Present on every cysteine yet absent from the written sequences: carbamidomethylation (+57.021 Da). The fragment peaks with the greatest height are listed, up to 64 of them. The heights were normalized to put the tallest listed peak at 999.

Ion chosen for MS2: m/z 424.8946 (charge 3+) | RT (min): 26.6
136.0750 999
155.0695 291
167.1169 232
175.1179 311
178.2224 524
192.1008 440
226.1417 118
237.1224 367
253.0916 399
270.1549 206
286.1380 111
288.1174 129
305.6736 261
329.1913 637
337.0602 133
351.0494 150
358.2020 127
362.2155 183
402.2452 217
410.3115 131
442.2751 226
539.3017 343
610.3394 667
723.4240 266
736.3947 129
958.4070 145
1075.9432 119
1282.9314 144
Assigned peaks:
136.0750,Imm-Y
175.1179,y1
237.1224,a2
270.1549,y4++
286.1380,internal ADV
288.1174,internal TAD
305.6736,y5++
362.2155,y6++
402.2452,y3
539.3017,y4
610.3394,y5
723.4240,y6
Candidate sequences:
1) YTADVIAHINR (confidence 99%)
Mods: none
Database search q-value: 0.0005
Source protein: Transcriptional regulator, putative (MSMEG_3360, A0QXM9)
Position in protein: 62-72

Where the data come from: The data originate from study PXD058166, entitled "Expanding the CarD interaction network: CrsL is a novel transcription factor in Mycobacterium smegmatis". Organism: Mycolicibacterium smegmatis. Anti-FLAG M2 resin immunoprecipitation from lysates, elution with 3x FLAG peptide, tryptic digestion; nanoLC on Acclaim PepMap100 50 cm column coupled to Orbitrap Fusion Lumos, label-free. Recorded for this sample: material: cells; genotype: CarD-FLAG; treatment: anhydrotetracycline induction; dose: 1 ng/mL anhydrotetracycline; time: stationary phase (24 h); medium: Middlebrook 7H9 with 0.2% glycerol and 0.05% Tween 80; extract: anti-FLAG immunoprecipitation eluate. Protease used: trypsin. Instrument: Orbitrap Fusion Lumos; fragmentation: HCD.